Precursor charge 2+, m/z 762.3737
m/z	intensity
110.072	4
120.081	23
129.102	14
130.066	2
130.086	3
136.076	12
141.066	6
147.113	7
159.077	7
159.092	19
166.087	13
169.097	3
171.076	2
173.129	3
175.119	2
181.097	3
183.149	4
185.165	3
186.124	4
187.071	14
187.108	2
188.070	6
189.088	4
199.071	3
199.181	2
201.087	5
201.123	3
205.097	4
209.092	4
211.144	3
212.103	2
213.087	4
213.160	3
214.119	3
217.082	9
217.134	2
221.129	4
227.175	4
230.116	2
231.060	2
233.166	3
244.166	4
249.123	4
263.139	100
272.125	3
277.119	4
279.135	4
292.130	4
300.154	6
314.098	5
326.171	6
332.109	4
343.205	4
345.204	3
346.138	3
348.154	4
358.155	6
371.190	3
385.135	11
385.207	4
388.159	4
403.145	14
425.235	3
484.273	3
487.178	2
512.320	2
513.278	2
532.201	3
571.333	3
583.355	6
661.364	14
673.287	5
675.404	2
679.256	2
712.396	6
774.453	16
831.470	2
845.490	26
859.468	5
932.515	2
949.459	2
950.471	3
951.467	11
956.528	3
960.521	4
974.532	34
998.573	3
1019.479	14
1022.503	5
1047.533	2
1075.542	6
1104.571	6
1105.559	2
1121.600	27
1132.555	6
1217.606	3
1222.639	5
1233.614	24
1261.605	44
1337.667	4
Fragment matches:
166.087	y1
263.139	y2
661.364	y5
774.453	y6
845.490	y7
974.532	y8
1121.600	y9
1222.639	y10
1337.667	y11
187.071	b2
403.145	b4
679.256	b6
1019.479	b9
1132.555	b10
1261.605	b11
956.528	y8-H2O
1104.571	y9-NH3
385.135	b4-H2O
532.201	b5-H2O
159.077	a2
1233.614	a11
189.088	internal DT-CO
199.071	internal DT-H2O
201.087	internal EA
217.082	internal DT
221.129	internal TF-CO
231.060	internal DD
249.123	internal TF
277.119	internal FE
314.098	internal DDT-H2O
332.109	internal DDT
348.154	internal FEA
512.320	internal LRIE
120.081	Imm-F
Best candidate: ADDTFEALRIEPF
ID confidence: 0.99
Modified residues: none
Molecular formula: C69H102N16O23
Mass error: +1.6 ppm
Matched intensity: 63%
Cleavages seen: 11 of 12
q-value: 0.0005
Organism: Mus musculus
Measured neutral mass: 1522.733 Da
Peptide ends: one end was not made by the enzyme
Order not shown by the fragments: A1-D2

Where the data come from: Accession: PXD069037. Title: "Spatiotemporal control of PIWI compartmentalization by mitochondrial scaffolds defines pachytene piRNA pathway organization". The origin of the sample is Mus musculus. Conditions of this sample: material: testis; genotype: wild type; time: adult; extract: immunoprecipitate. Digestion enzyme: trypsin. Instrument = Q Exactive. Fragment m/z values are singly charged equivalents where a charge could be assigned, and as recorded otherwise.